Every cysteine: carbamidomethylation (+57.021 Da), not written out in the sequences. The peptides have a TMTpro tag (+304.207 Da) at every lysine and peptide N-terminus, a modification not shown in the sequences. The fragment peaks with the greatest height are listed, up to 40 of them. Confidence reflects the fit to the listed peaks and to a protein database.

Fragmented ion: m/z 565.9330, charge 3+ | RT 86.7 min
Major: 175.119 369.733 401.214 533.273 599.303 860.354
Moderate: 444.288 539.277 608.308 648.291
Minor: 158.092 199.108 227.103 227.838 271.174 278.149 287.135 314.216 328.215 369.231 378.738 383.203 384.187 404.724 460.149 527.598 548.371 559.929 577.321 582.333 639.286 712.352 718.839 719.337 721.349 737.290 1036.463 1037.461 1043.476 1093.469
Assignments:
y1+	175.119
y3+	401.214
y7+	860.354
b3++	328.215
b8++	648.291
y1-NH3+	158.092
y2-NH3+	287.135
y3-H2O+	383.203
y3-NH3+	384.187
b2-NH3++	271.174
b4-H3PO4++	369.733
b8-H3PO4++	599.303
b8-H2O++	639.286
b10-H3PO4++	712.352
precursor-H3PO4+++	533.273
precursor-H2O+++	559.929
internal PE-CO	199.108
internal PE	227.103
internal PCSD	460.149
Sequence: RPPT(ph)PCSDPER
How sure: 90%
Other candidates: none
Modifications: phosphorylation on T4
Formula: C61[13C]7H112N19[15N]2O25PS
Monoisotopic mass: 1694.7772 Da
Precursor error: -0.0 ppm
Share of listed intensity explained: 76%
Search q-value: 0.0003
Protein: HIRA-interacting protein 3 (HIRIP3, Q9BW71)
Position in protein: 81-91
Organism: Homo sapiens
Precursor neutral mass: 1694.777 Da
Residues the ladder does not order: R1-P3, P5-D8, P9-E10

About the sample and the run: Sampled organism(s): Homo sapiens. Experimental condition: method: TMTpro 18-plex, Orbitrap HCD MS2. The protein sample was treated with trypsin for digestion. Ions fragmented via HCD.